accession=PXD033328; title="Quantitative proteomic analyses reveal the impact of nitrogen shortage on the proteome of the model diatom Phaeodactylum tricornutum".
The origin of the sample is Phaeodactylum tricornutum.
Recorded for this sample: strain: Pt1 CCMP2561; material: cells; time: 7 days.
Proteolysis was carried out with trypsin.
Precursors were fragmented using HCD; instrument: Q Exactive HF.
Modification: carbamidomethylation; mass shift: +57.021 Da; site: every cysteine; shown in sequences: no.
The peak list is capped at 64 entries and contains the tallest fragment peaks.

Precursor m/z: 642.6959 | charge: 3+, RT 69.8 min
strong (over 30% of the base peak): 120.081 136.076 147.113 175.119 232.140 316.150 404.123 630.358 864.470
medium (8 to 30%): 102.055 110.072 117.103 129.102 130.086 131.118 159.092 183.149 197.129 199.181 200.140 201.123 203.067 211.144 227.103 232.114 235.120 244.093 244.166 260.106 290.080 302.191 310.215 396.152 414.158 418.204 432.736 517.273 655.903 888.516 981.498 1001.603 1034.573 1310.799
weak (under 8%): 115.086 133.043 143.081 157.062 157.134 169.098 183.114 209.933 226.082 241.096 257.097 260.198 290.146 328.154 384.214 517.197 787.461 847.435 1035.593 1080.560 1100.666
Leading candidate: VCENIPIVLTGNKVEIK [90%]
Elemental formula: C85H148N22O26S; Share of listed intensity explained: 19%; Bond coverage: 8 of 16; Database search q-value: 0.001; From protein: GTP-binding nuclear protein (PTTT1_LOCUS23564, A0A8J9X2M1); Protein's organism: Phaeodactylum tricornutum
Assignments:
immonium E	102.055
y1-H2O	129.102
y1-NH3	130.086
immonium C(cam)	133.043
y1	147.113
a2	232.114
b2	260.106
y2	260.198
y12++	655.903
y7	787.461
y8	888.516
y9	1001.603
y10	1100.666
y12	1310.799